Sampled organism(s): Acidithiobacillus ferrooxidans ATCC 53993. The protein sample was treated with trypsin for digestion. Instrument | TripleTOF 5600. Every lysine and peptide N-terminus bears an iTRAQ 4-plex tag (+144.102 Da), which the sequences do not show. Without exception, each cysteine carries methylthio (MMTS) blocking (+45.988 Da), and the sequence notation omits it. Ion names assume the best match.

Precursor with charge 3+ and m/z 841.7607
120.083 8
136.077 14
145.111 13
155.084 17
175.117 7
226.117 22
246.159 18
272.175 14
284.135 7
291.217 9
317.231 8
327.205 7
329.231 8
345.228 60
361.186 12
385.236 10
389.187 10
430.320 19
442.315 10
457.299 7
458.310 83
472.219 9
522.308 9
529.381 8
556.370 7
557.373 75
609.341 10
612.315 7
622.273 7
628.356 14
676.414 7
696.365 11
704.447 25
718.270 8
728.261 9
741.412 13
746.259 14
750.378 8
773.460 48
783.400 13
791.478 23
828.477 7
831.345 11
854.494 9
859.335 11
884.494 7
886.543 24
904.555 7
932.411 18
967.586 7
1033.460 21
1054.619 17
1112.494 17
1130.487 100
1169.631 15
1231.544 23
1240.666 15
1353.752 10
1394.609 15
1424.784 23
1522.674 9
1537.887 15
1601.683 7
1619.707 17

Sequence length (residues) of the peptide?
A total of 22 residues.

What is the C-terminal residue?
Arginine [R].

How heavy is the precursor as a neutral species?
2522.260 Da = 3 × (m/z − 1.00728).

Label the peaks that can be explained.
175.117 = y1 +R, 272.175 = y2 +P, 522.308 = y4 +HL, 609.341 = y5 +S, 696.365 = y6 +S, 783.400 = y7 +S, 932.411 = y8 +C, 1033.460 = y9 +T, 1130.487 = y10 +P, 1231.544 = y11 +T, 1394.609 = y12 +Y, 1522.674 = y14 +GA, 1619.707 = y15 +P, 246.159 = b1 +T, 345.228 = b2 +V, 458.310 = b3 +I, 557.373 = b4 +V, 704.447 = b5 +F, 791.478 = b6 +S, 904.555 = b7 +L, 1112.494 = y10-18, 1601.683 = y15-18, 773.460 = b6-18, 886.543 = b7-18, 317.231 = a2, 430.320 = a3, 529.381 = a4, 226.117 = int PGA, 120.083 = immonium F, 136.077 = immonium Y

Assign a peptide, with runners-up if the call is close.
TVIVFSLPGAYTPTCSSSHLPR
P(correct): 0.99

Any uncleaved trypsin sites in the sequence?
None.

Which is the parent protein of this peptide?
Glutathione peroxidase (A4H96_08035, A0A179BHK9), residues 37 to 58; the same sequence is also encoded elsewhere (other genes: 1).

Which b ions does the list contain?
b1, b2, b3, b4, b5, b6 and b7.